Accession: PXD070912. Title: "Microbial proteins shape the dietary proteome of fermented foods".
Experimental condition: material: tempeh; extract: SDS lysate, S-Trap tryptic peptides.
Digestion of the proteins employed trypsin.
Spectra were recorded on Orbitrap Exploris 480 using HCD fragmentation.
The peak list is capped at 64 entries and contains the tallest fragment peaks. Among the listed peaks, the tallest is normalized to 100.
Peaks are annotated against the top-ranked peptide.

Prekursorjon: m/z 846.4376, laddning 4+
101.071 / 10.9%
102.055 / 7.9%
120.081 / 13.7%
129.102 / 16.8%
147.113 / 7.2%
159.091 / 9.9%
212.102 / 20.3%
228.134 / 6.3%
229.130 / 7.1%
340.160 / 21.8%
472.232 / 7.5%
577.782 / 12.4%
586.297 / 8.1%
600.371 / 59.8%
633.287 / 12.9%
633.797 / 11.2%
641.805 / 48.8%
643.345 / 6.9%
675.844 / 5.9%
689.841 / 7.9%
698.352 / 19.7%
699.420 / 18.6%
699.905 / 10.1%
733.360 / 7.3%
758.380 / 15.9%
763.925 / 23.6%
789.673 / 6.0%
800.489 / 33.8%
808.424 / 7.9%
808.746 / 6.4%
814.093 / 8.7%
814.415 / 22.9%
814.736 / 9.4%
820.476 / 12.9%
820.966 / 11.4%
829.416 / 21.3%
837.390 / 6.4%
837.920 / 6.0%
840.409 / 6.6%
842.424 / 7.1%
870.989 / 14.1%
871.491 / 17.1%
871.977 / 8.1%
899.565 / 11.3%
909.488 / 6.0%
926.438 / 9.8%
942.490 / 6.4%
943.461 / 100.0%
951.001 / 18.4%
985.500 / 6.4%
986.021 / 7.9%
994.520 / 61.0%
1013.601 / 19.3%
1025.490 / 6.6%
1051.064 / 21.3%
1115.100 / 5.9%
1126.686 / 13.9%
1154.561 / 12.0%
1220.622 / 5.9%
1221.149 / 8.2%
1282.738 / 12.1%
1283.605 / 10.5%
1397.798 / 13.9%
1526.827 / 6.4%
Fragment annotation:
101.071  imm Q
102.055  imm E
120.081  imm F
129.102  y1-H2O
147.113  y1
212.102  int. NP
228.134  int. LN
340.160  int. PNQ
472.232  b8++
577.782  b10++
600.371  y5
633.287  b11-NH3++
641.805  b11++
643.345  b5
689.841  b12-NH3++
698.352  b12++
733.360  b13-NH3++
758.380  b6
763.925  y14++
800.489  y7
814.093  y22+++
820.476  y15++
829.416  b7
870.989  y16++
871.491  y16++ isotope
899.565  y8
926.438  b8-NH3
942.490  y17-NH3++
943.461  b8
951.001  y17++
985.500  y18-H2O++
986.021  y18-NH3++
994.520  y18++
1013.601  y9
1051.064  y19++
1115.100  y20++
1126.686  y10
1154.561  b10
1220.622  y22++
1283.605  b23-NH3++
1397.798  y13
1526.827  y14
Call: FRLPEDANPNQISC[Carbamidomethyl]TLEN[Deamidated]GVLNVTVPKVEK, probable
Modifications: carbamidomethylation on C14 and deamidation on N18
Share of listed intensity explained: 79%
Bonds covered: 18 of 29
Order taken from the database: F1-E5, P9-N10, N18-V20, T24-V25, P26-E29